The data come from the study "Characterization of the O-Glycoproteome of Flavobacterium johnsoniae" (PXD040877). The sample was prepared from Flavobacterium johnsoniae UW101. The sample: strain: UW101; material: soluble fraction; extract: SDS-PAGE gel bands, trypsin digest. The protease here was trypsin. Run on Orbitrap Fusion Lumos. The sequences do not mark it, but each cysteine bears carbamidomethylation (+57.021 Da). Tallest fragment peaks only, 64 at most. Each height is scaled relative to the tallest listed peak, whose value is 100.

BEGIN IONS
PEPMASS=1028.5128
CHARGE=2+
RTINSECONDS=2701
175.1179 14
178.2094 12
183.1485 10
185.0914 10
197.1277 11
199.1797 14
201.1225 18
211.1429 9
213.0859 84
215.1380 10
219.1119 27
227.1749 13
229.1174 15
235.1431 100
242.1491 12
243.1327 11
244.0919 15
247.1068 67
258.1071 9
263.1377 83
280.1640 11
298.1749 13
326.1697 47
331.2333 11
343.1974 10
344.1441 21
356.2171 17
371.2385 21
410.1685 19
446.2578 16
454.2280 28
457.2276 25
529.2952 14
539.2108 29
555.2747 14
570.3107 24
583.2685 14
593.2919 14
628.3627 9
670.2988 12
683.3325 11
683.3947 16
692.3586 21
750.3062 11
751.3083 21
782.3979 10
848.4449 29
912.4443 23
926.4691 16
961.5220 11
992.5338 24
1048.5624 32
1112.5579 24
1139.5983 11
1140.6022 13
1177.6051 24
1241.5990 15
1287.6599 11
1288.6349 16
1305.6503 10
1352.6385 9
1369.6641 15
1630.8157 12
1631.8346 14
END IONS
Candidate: VYVPDIQESLGYVM[+15.9949]DAIK
Est. probability: 0.99
Molecular formula: C93H146N20O30S
Precursor error: -6.0 ppm
Share of listed intensity explained: 44%
Bonds covered: 9 of 17
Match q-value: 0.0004
Protein's organism: Flavobacterium johnsoniae
Observed mass: 2055.011 Da
Residues the ladder does not order: V1-Y2, V3-I6, S9-L10, G11-Y12, A16-K18
Fragment annotation:
mz,ion
331.23,y3
446.26,y4
593.29,y5
692.36,y6
912.44,y8
1112.56,y10
1241.60,y11
1369.66,y12
263.14,b2
529.30,y5-64
628.36,y6-64
848.44,y8-64
961.52,y9-64
1048.56,y10-64
1177.61,y11-64
1352.64,y12-17
1630.82,y15-64
235.14,a2
326.17,internal PDI
410.17,internal YVM[+15.9949]
454.23,internal PDIQ
583.27,internal PDIQE
670.30,internal PDIQES